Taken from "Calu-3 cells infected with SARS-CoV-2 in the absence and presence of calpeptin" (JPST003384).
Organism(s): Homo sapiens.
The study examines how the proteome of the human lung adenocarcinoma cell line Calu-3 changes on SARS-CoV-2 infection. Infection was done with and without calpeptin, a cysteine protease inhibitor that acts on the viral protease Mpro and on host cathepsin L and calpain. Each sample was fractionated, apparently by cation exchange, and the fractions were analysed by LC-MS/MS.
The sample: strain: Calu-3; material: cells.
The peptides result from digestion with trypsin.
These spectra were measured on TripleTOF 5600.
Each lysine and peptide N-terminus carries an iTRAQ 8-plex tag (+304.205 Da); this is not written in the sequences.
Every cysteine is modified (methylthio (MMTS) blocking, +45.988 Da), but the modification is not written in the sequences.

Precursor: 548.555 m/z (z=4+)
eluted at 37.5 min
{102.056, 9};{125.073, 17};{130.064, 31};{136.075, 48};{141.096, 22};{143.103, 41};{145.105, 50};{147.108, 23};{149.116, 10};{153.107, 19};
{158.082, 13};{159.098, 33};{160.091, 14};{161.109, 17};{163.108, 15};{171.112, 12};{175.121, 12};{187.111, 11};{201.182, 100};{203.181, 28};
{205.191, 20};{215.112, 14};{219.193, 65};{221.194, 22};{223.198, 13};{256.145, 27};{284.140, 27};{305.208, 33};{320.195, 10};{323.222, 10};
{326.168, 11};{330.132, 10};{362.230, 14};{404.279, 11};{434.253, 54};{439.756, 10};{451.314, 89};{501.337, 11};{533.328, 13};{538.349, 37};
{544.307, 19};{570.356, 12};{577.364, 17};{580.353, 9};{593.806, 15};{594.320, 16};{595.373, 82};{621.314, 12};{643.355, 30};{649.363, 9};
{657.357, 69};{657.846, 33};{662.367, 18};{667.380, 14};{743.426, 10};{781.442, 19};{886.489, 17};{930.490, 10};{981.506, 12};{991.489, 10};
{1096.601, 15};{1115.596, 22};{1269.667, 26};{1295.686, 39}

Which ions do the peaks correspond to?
[(451.314, "y(1)"), (538.349, "y(2)"), (595.373, "y(3)"), (781.442, "y(4)"), (439.756, "y(5)^2"), (434.253, "b(1)"), (533.328, "b(2)"), (662.367, "b(3)"), (1115.596, "b(7)"), (657.357, "b(9)^2"), (577.364, "y(3)-18"), (930.490, "b(5)-17"), (1295.686, "b(9)-18"), (544.307, "prec-17^4"), (102.056, "imm. E")]

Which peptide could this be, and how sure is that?
EVEERPAPTPWGSK
Posterior probability: 99%